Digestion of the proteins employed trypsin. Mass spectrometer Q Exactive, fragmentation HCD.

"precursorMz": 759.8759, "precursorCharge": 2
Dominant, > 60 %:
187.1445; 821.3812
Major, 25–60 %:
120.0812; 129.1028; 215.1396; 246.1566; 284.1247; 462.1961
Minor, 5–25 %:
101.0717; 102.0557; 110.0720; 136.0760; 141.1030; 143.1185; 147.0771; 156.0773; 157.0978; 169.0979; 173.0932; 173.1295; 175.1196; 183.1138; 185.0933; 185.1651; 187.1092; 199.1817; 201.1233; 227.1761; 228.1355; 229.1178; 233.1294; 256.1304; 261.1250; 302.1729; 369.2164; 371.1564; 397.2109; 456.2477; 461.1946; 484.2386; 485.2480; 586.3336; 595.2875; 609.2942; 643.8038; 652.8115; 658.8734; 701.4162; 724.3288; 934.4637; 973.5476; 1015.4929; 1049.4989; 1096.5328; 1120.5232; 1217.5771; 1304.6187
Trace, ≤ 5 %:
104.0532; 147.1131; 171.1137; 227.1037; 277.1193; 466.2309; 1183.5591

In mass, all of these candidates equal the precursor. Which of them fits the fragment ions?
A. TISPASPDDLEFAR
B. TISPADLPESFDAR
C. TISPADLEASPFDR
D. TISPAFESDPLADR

Which one? B, TISPADLPESFDAR. b and y ions matched in the spectrum: 10 for A, 14 for B, 11 for C and 9 for D.

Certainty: very high
Peak identities: 175.1196: y1; 246.1566: y2; 595.2875: y5; 724.3288: y6; 821.3812: y7; 934.4637: y8; 1049.4989: y9; 1120.5232: y10; 1217.5771: y11; 609.2942: y11++; 1304.6187: y12; 652.8115: y12++; 215.1396: b2; 302.1729: b3; 643.8038: y12-H2O++; 187.1445: a2; 141.1030: internal PA-CO; 157.0978: internal SP-CO; 169.0979: internal PA; 173.1295: internal IS-CO; 183.1138: internal IS-H2O; 185.0933: internal SP; 201.1233: internal IS; 227.1037: internal PE; 229.1178: internal DL; 256.1304: internal SPA; 284.1247: internal PAD; 369.2164: internal ISPA; 371.1564: internal SPAD; 397.2109: internal PADL; 102.0557: imm E; 120.0812: imm F